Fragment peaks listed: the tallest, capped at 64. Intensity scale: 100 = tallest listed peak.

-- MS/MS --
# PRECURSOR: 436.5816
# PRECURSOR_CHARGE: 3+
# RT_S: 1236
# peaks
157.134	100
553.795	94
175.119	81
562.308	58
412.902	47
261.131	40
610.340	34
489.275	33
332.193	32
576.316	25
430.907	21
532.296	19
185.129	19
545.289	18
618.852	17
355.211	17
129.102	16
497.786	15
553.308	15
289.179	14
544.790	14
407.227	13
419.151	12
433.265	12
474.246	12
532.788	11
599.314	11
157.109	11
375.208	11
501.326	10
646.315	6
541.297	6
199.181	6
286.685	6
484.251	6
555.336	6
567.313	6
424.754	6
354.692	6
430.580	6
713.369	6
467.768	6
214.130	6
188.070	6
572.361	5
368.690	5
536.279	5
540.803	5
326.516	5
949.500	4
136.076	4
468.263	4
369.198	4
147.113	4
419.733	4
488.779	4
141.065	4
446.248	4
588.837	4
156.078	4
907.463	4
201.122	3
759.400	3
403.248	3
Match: ALEQ(deam)RHAGLRR (very high)
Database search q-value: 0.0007; Source protein: Filensin (BFSP1, Q12934); Protein positions: 60-70; Measured neutral mass: 1306.723 Da
Explained peaks: [(157.109, "y1-H2O"), (157.134, "a2"), (175.119, "y1"), (185.129, "b2"), (286.685, "y5++"), (332.193, "y8+++"), (355.211, "y6++"), (368.690, "b6++"), (375.208, "y9+++"), (412.902, "y10+++"), (424.754, "y7-NH3++"), (430.580, "parent-H2O+++"), (430.907, "parent-NH3+++"), (433.265, "y7++"), (489.275, "y8-NH3++"), (497.786, "y8++"), (501.326, "y4"), (553.308, "y9-H2O++"), (553.795, "y9-NH3++"), (555.336, "y5-NH3"), (562.308, "y9++"), (567.313, "b10++"), (572.361, "y5"), (599.314, "b5"), (610.340, "y10-NH3++"), (618.852, "y10++")]

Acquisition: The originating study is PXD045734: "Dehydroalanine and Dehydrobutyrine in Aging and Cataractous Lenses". Sample source (organism): Homo sapiens. Conditions of this sample: material: lens fiber cells; extract: urea-insoluble fraction; lens region: outer nucleus. Digested with trypsin. The peptide ions were fragmented by HCD; the mass spectrometer was Q Exactive.